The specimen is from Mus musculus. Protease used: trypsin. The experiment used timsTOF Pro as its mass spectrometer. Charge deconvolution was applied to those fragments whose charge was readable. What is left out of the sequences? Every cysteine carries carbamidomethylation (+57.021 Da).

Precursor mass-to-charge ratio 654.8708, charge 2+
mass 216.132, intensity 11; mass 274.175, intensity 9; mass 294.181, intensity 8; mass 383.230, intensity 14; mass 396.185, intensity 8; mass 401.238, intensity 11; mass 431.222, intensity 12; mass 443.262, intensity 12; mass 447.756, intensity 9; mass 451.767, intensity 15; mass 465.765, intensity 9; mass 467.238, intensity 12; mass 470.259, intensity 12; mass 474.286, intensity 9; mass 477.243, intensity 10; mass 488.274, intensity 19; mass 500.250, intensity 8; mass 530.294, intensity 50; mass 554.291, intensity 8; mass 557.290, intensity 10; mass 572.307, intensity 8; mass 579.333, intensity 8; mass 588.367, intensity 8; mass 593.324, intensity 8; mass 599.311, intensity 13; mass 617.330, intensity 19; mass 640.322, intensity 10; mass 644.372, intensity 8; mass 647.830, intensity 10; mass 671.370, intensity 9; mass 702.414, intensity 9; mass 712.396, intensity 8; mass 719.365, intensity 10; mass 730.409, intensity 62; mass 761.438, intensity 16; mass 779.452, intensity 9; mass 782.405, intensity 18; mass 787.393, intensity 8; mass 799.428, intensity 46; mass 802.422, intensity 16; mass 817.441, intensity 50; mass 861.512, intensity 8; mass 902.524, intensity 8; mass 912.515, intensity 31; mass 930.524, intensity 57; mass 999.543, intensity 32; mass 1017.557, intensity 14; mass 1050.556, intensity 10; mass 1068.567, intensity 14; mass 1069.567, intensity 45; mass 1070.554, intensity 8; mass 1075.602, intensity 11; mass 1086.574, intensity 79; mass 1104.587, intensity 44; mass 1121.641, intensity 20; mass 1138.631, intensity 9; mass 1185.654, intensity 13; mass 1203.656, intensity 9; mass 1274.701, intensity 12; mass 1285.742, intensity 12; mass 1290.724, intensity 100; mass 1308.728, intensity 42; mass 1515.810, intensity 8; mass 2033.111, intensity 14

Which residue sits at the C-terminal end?
K = lysine.

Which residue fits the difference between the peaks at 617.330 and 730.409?
With a residue mass of 113.084, leucine or isoleucine (L/I) matches the gap of 113.079.

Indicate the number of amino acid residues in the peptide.
It contains 11 residues.

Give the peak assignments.
294.18 -> y2, 443.26 -> b4, 530.29 -> b5, 579.33 -> y4, 599.31 -> b6-H2O, 617.33 -> b6, 702.41 -> a7, 712.40 -> b7-H2O, 730.41 -> b7, 761.44 -> y6-H2O, 779.45 -> y6, 1308.73 -> parent

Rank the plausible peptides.
KKADSSIWVFK
Match confidence: 95%
Not ruled out: nothing close

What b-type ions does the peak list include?
b4, b5, b6 and b7.

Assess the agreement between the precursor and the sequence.
We calculate m/z 654.8692, so the error is +2.5 ppm.

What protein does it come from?
Isoform 5 of Ligand-dependent nuclear receptor corepressor-like protein (Lcorl, Q3U285-5), residues 141 to 151.